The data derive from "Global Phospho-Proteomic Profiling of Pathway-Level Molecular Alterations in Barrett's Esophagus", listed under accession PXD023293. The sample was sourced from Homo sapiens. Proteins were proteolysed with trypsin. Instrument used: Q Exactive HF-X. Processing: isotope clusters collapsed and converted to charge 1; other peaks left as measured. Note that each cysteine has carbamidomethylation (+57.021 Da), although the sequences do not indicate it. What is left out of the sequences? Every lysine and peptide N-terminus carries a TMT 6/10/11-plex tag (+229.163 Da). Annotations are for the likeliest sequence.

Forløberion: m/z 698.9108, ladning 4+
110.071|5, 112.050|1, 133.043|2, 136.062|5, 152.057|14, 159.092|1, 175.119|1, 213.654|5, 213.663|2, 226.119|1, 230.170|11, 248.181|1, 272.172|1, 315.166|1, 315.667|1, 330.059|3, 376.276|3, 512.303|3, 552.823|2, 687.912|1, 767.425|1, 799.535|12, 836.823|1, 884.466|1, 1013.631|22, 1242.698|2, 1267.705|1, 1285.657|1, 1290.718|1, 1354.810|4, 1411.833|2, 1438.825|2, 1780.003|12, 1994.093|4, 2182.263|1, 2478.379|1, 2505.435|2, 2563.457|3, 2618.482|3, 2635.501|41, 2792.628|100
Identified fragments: 175.119 (y1); 272.172 (y2); 799.535 (y5); 1013.631 (y7); 1438.825 (y12); 2182.263 (y17); 512.303 (b3); 884.466 (b7); 1354.810 (b9); 1411.833 (b10); 1780.003 (b14); 1994.093 (b16); 2792.628 (prec); 315.166 (internal QVS); 230.170 (cleaved tag)
Putative peptide: GPQVSGELKGPGVDVN(deam)LKGPR - high
Modified residues: deamidation on N16 | Error: -0.8 ppm | Explained intensity: 63% | Species: Homo sapiens